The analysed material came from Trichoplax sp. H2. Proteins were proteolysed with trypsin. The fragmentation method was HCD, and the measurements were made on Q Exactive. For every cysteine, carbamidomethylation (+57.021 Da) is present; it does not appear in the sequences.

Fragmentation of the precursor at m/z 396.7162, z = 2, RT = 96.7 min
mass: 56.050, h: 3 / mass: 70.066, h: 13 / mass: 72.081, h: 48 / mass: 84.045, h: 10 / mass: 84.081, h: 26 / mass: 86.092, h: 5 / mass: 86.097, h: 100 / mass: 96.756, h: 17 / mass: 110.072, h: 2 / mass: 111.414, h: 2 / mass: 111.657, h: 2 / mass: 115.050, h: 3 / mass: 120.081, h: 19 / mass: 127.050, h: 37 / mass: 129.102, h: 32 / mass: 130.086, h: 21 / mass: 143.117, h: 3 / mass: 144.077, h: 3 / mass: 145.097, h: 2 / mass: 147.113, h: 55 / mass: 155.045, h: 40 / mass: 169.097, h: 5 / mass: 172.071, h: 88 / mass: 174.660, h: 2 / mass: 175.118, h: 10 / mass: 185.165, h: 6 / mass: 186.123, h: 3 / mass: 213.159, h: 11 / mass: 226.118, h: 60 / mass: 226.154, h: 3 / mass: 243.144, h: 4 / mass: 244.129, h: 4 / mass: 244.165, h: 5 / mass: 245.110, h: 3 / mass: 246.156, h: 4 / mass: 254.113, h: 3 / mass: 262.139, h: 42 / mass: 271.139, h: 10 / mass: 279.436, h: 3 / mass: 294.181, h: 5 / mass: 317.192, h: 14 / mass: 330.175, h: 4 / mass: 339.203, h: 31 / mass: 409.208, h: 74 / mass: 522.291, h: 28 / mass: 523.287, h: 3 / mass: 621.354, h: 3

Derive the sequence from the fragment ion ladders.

In neutral form, the 2+ precursor at m/z 396.7162 has a mass of 791.418 Da.

Here is the y series, read from the C-terminus and starting from water plus a proton (19.018):
y1 147.113: +128.095 = K
y2 262.139: +115.026 = D
y3 409.208: +147.069 = F
y4 522.291: +113.083 = L/I
y5 621.354: +99.063 = V
Between the last y ion and the whole peptide (MH+): 171.07 = perhaps G + N (order unknown)

Start at 1.007 (a proton) and follow the b series from the N-terminus:
b2 172.071: +171.064 = perhaps G + N (order unknown)
b3 271.139: +99.068 = V

Sequence with mass gaps: [gap 171.064]VLFDK. L stands for leucine or isoleucine, which have the same mass.

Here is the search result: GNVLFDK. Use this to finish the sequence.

171.064 Da is GN, whose residues add up to 171.064.
Its calculated mass is 791.418 Da, and the precursor gives 791.418.

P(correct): 99%
Peak identities:
- y1, 147.113
- y2, 262.139
- y3, 409.208
- y4, 522.291
- y5, 621.354
- b2, 172.071
- b3, 271.139
- y1-18, 129.102
- y1-17, 130.086
- y2-18, 244.129
- y2-17, 245.110
- b2-17, 155.045
- b3-17, 254.113
- a2, 144.077
- a3, 243.144
- internal VL-28, 185.165
- internal VL, 213.159
- immonium V, 72.081
- immonium K-17, 84.081
- immonium L/I, 86.097
- immonium F, 120.081